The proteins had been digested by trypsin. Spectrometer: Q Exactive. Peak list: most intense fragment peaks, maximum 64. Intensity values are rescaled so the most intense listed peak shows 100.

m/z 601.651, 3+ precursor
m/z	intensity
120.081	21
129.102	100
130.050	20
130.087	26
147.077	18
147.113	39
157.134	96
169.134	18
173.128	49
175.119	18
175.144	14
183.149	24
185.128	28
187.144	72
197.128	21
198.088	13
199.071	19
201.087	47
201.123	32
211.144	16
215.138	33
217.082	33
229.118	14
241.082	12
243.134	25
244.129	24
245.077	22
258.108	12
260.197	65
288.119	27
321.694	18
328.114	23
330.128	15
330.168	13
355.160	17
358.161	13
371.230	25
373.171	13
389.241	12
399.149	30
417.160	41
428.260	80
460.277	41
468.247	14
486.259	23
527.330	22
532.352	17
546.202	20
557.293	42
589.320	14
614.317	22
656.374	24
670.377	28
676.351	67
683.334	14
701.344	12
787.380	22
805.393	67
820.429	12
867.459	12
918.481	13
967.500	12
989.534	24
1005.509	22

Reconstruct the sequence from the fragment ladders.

Precursor m/z = 601.651, charge = 3+, neutral mass = 1801.931 Da.

y ladder, read from the C-terminal end, beginning with water plus a proton (19.018):
y1 147.113: +128.095 = K
y2 260.197: +113.084 = L/I
y3 389.241: +129.044 = E
y4 460.277: +71.036 = A
y5 589.320: +129.043 = E
y6 676.351: +87.031 = S
y7 805.393: +129.042 = E
y8 918.481: +113.088 = L/I
y9 1005.509: +87.028 = S
MH+ minus the last y ion: 797.43 = residues not identified by this step

b ions in order from the N-terminus, measured from a proton (1.007):
b2 185.128: +184.121 = a gap (could be A + L/I, in either order)
b(n) 557.293: +372.165 = possibly W + W
b(n) 670.377: +113.084 = L/I

b 670.377 plus y 1005.509 differs from the neutral mass plus two protons by 128.06 = Q

Putting the steps together: <184.121><372.165>LQSLESEAELK. This is not a full sequence. L is written for L/I.

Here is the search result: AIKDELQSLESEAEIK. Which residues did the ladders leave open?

184.121: AI, 184.121 by calculation
372.165: KDE, 372.164 by calculation
Calculated mass 1801.931 Da; observed 1801.931 Da.

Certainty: near certain, 99%
Assignments: {"129.102": "y(1)-H2O", "130.087": "y(1)-NH3", "147.113": "y(1)", "157.134": "a(2)", "185.128": "b(2)", "260.197": "y(2)", "288.119": "int SEA", "330.128": "int EAE", "330.168": "y(6)-NH3++", "355.160": "int KDE-H2O", "358.161": "int DEL", "371.230": "y(3)-H2O", "373.171": "int KDE", "389.241": "y(3)", "417.160": "int ESEA", "460.277": "y(4)", "486.259": "int IKDE", "557.293": "b(5)", "589.320": "y(5)", "670.377": "b(6)", "676.351": "y(6)", "787.380": "y(7)-H2O", "805.393": "y(7)", "867.459": "b(8)-H2O", "918.481": "y(8)", "1005.509": "y(9)"}